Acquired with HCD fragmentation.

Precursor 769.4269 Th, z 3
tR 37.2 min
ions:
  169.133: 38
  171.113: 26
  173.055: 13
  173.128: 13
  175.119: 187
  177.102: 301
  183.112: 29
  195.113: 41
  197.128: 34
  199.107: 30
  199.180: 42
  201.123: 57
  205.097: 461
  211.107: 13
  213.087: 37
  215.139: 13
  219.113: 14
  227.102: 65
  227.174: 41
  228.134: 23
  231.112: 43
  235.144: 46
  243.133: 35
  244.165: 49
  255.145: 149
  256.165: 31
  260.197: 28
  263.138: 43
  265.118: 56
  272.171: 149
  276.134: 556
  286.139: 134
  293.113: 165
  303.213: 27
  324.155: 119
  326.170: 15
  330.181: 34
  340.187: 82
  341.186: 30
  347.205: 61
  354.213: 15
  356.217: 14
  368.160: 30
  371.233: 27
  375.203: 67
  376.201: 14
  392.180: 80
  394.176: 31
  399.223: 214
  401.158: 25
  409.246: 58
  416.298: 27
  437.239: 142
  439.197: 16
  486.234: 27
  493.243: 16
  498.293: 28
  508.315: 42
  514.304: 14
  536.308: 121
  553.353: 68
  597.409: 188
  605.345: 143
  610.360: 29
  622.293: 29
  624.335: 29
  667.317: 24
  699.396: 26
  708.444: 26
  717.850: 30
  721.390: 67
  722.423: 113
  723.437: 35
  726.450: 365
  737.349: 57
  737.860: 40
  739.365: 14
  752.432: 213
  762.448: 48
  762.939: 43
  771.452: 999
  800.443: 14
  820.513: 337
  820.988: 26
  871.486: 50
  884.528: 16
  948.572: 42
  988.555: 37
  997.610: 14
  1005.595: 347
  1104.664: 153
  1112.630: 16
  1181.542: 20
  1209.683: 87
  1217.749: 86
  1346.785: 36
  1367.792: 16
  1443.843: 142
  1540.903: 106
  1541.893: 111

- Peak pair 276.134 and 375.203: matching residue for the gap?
  The spacing comes out at 99.069. That corresponds to valine (V), residue mass 99.068.

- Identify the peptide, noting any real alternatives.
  {"GFAVYEVPPELVGQPAVHLKR": "99%"}

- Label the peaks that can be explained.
  - 175.12: y1
- 177.10: a2
- 205.10: b2
- 276.13: b3
- 303.21: y2
- 324.16: internal-PPE
- 326.17: internal-EVP
- 340.19: internal-PEL
- 347.21: a4
- 375.20: b4
- 392.18: internal-VYE
- 399.22: internal-ELVG
- 416.30: y3
- 437.24: internal-PPEL
- 536.31: internal-PPELV
- 553.35: y4
- 624.34: internal-PELVGQ
- 722.42: y13(2+)
- 820.51: y7
- 948.57: y8
- 1005.60: y9
- 1104.66: y10
- 1217.75: y11
- 1346.79: y12
- 1443.84: y13
- 1540.90: y14

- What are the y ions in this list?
  y1, y2, y3, y4, y7, y8, y9, y10, y11, y12, y13 and y14.